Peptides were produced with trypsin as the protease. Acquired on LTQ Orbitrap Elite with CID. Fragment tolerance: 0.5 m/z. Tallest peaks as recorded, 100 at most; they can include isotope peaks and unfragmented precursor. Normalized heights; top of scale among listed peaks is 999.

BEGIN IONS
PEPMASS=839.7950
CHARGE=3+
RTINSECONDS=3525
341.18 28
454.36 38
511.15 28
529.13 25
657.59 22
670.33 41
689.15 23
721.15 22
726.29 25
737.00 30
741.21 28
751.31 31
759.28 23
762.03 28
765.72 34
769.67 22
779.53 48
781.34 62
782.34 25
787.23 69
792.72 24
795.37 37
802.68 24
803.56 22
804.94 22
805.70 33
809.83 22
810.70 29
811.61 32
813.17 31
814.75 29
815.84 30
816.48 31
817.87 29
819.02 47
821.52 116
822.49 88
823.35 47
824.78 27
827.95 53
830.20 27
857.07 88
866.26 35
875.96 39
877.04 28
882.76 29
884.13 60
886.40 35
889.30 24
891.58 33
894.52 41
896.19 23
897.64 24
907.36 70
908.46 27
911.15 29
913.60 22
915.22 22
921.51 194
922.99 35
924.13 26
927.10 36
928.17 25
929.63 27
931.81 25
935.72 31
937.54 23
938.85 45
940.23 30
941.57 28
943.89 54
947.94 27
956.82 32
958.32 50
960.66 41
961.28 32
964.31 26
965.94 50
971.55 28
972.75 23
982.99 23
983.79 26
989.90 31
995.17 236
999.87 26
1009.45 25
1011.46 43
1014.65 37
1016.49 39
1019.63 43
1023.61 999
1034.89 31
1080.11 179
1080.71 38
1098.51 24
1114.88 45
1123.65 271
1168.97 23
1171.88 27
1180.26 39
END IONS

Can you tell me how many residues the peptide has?
It contains 23 residues.

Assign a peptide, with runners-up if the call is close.
1) SALSLGFEPYLIFDGYSGIIARK | confident, 99%

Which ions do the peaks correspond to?
| m/z | ion |
|---|---|
| 1023.61 | y18++ |
| 1123.65 | y20++ |
| 995.17 | y17++ |
| 921.51 | y16++ |
| 1080.11 | y19++ |
| 857.07 | y15++ |

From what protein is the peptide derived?
ATP-dependent 6-phosphofructokinase (pfkA, Q4AAM2, Mesomycoplasma hyopneumoniae), residues 27 to 49.

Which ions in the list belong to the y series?
y15, y16, y17, y18, y19 and y20.

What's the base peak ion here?
The ion y18++ gives the peak at m/z 1023.61; it corresponds to the last 18 residues (GFEPYLIFDGYSGIIARK), charge 2+.